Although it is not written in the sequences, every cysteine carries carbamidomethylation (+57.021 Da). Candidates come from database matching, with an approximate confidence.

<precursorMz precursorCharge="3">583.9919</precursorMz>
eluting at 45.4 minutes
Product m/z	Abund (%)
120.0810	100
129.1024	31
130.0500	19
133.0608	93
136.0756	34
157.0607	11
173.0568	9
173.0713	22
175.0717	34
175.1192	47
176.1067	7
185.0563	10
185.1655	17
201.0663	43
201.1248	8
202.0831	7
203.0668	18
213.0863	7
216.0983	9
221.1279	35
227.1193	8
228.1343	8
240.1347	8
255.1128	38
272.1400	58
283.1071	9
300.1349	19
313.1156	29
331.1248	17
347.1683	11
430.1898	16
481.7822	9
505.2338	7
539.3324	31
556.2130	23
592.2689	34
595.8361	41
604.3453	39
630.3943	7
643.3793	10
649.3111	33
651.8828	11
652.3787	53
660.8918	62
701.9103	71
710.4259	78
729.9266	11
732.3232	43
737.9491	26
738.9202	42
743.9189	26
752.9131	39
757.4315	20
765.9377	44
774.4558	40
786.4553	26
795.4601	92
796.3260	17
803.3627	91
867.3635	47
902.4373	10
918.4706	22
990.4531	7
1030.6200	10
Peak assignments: y1 +N (133.0608), y11(2+) (604.3453), y12(2+) +I (660.8918), y13(2+) +V (710.4259), y14(2+) +Q (774.4558), b2 +DS (203.0668), b3 +Q (331.1248), b4 +V (430.1898), b14(2+) (752.9131), y2-H2O (228.1343), y11-NH3(2+) (595.8361), y12-H2O(2+) (651.8828), y12-NH3(2+) (652.3787), y13-NH3(2+) (701.9103), y14-NH3(2+) (765.9377), b2-H2O (185.0563), b3-H2O (313.1156), a2 (175.0717)
Peptide matches: {"DSQVIPIRRPGTPSLN": "90%"}
Modifications: none
Formula: C75H128N24O24
Calculated monoisotopic mass: 1748.9533 Da
Precursor error: +0.3 ppm
Peptide ends: one end was not made by the enzyme
Residues whose order the peaks leave open: D1-S2, P6-S14

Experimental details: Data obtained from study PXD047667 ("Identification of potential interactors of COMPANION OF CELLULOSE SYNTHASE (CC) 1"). Source organism: Arabidopsis thaliana. Experimental condition: material: seedlings; time: 10 days growth; medium: liquid half-strength Murashige and Skoog with 1% sucrose; extract: microsomal fraction, anti-GFP immunoprecipitation. Digestion enzyme: trypsin. MS/MS on Q Exactive HF, fragmentation by HCD.